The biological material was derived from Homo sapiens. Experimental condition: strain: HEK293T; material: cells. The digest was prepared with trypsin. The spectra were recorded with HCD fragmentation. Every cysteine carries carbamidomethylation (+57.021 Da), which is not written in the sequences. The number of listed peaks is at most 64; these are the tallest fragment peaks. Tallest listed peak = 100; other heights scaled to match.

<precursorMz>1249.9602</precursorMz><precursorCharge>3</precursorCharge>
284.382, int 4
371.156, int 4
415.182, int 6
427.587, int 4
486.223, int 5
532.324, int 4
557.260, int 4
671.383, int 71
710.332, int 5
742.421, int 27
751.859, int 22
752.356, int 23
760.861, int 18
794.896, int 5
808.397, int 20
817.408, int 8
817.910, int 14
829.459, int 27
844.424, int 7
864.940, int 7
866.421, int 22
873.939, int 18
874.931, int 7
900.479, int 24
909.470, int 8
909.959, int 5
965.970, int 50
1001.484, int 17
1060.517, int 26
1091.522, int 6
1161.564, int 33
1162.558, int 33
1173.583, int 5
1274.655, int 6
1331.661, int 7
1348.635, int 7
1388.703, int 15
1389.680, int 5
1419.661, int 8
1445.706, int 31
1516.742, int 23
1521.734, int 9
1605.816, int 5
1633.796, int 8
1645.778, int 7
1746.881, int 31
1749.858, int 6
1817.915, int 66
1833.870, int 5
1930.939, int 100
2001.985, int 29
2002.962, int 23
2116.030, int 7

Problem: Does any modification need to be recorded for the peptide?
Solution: Modifications to report: none.

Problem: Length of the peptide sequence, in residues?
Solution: Residue count: 37.

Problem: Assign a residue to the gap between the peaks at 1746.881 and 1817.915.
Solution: The peaks are 71.034 apart, matching alanine (A) with residue mass 71.037.

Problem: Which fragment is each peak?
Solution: 671.383 y6, 742.421 y7, 829.459 y8, 900.479 y9, 1060.517 y10, 1161.564 y11, 1274.655 y12, 1331.661 y13, 1388.703 y14, 1445.706 y15, 1516.742 y16, 1645.778 y17, 1833.870 y19, 1930.939 y20, 965.970 y20++, 1001.484 y21++, 1521.734 y31++, 532.324 b4, 866.421 b7, 1091.522 b9, 1162.558 b10, 1348.635 b12, 1419.661 b13, 710.332 b13++, 760.861 b14++, 1633.796 b15, 817.408 b15++, 1746.881 b16, 873.939 b16++, 1817.915 b17, 909.470 b17++, 2001.985 b19, 751.859 b14-H2O++, 752.356 b14-NH3++, 808.397 b15-H2O++, 864.940 b16-H2O++, 415.182 internal PSTE, 817.910 b15++ isotope

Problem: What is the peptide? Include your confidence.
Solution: YRVLSSCPQAGEATLLAPSTEAGGGLTCASAPQGTLR
Estimated confidence: firm

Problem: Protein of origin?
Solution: DNA-directed RNA polymerase I subunit RPA34 (POLR1G, O15446), residues 80 to 116.